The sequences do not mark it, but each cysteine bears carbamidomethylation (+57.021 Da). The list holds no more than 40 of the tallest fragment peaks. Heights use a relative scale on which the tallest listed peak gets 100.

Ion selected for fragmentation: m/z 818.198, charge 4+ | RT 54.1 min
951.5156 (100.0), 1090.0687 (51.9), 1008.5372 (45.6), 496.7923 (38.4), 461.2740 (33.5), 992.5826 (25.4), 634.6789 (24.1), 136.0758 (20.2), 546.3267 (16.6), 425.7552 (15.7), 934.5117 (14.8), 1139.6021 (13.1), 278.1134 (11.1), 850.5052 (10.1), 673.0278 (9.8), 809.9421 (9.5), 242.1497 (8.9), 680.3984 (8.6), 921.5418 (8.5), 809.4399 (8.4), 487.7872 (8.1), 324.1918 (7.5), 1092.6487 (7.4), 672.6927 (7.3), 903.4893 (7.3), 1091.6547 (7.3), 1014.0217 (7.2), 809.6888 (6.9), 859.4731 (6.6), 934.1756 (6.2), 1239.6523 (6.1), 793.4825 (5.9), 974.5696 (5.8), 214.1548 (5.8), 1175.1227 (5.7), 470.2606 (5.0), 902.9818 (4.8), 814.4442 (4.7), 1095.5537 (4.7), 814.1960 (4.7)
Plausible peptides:
1. QLVEPILGAAVYNPSGLNLSIKGSELFHFR 90%
Chemical formula: C151H237N39O42
Intensity explained: 73%
Observed mass: 3268.763 Da
Identified fragments:
- y17(2+), 951.5156
- y19(2+), 1090.0687
- y18(2+), 1008.5372
- b10, 992.5826
- y17(3+), 634.6789
- imm Y, 136.0758
- y26(3+)+i, 934.5117
- y20(2+), 1139.6021
- int YN, 278.1134
- b8, 850.5052
- y18(3+)+i, 673.0278
- b2, 242.1497
- b6, 680.3984
- b9, 921.5418
- b3-NH3, 324.1918
- b11+i, 1092.6487
- y18(3+), 672.6927
- y16(2+)+i, 903.4893
- b11, 1091.6547
- y15(2+), 859.4731
- y26(3+), 934.1756
- b7, 793.4825
- b10-H2O, 974.5696
- a2, 214.1548
- y21(2+), 1175.1227
- b4, 470.2606
- y16(2+), 902.9818

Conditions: Experimental condition: run type: standard. Frag. method: HCD. These are synthetic peptides, not a digest.